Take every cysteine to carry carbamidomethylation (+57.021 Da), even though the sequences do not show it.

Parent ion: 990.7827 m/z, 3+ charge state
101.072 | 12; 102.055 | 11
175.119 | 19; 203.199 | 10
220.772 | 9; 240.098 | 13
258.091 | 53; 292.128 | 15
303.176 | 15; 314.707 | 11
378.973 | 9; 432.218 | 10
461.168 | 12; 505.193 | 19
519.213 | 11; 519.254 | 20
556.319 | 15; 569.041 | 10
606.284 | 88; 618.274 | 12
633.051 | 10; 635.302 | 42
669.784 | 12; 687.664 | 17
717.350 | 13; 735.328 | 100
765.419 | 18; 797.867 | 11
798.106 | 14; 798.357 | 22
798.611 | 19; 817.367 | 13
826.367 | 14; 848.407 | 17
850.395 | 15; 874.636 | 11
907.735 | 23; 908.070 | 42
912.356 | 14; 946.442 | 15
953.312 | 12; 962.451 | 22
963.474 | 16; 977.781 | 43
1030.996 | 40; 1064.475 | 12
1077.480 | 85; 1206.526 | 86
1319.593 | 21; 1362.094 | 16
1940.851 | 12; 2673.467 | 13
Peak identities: y6+ 735.328, y5+ 606.284, y10+ 1206.526, y9+ 1077.480, b5+ 635.302, y8+ 962.451, y11+ 1319.593, y4+ 519.254, y1+ 175.119, b4-NH3+ 505.193, y7+ 848.407, b8+ 963.474, b2+ 292.128, b7+ 850.395, y2+ 303.176, b8-NH3+ 946.442, a1+ 101.072, b5-NH3+ 618.274, immonium E 102.055, y3+ 432.218
Proposed sequence: QYTEISQLDGTDGNQLEDNLESSEQR picked at isotope +1
Chance of being right: 0.85
Modifications: none
Elemental formula: C120H189N35O53
Bond coverage: 15 of 25
Organism: Homo sapiens
Neutral mass: 2969.326 Da (M+1 peak)

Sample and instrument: The origin of the sample is Homo sapiens. Proteins were proteolysed with trypsin. Spectra were acquired by HCD fragmentation.